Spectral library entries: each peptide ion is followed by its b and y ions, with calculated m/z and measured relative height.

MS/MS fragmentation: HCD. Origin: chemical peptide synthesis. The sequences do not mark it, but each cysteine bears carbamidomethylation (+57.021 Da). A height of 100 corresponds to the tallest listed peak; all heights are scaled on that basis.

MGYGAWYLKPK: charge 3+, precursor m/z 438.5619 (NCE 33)
147.113 : 11 "y1";
189.069 : 14 "b2";
244.166 : 100 "y2";
324.708 : 4 "y5(2+)";
352.133 : 2 "b3";
372.261 : 36 "y3";
409.154 : 3 "b4";
417.747 : 8 "y6(2+)";
453.266 : 3 "y7(2+)";
480.191 : 3 "b5";
481.777 : 9 "y8(2+)";
485.345 : 34 "y4";
563.308 : 9 "y9(2+)";
591.819 : 7 "y10(2+)";
648.408 : 45 "y5";
666.270 : 2 "b6";
834.487 : 21 "y6";
905.524 : 4 "y7";
962.546 : 19 "y8"

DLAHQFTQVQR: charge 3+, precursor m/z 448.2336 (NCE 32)
175.119 : 59 "y1";
201.627 : 3 "y3(2+)";
219.111 : 3 "b4(2+)";
229.118 : 27 "b2";
265.656 : 2 "y4(2+)";
283.140 : 3 "b5(2+)";
303.178 : 55 "y2";
356.674 : 2 "b6(2+)";
402.246 : 100 "y3";
407.198 : 4 "b7(2+)";
437.214 : 19 "b4";
522.273 : 15 "y8(2+)";
530.305 : 81 "y4";
557.791 : 8 "y9(2+)";
565.273 : 32 "b5";
614.333 : 8 "y10(2+)";
631.352 : 34 "y5";
712.341 : 19 "b6";
778.421 : 27 "y6";
813.389 : 4 "b7";
906.479 : 34 "y7"

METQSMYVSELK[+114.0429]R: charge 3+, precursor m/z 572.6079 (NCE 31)
175.119 : 8 "y1";
261.090 : 16 "b2";
265.674 : 1 "y3(2+)";
362.138 : 3 "b3";
373.711 : 8 "y5(2+)";
417.257 : 12 "y2";
423.246 : 3 "y6(2+)";
490.197 : 3 "b4";
504.777 : 2 "y7(2+)";
530.341 : 23 "y3";
577.229 : 9 "b5";
613.814 : 1 "y9(2+)";
659.383 : 22 "y4";
708.269 : 11 "b6";
746.416 : 100 "y5";
792.888 : 1 "y12(2+)";
845.484 : 34 "y6";
871.332 : 7 "b7";
1008.547 : 17 "y7";
1139.588 : 4 "y8";
1226.620 : 8 "y9"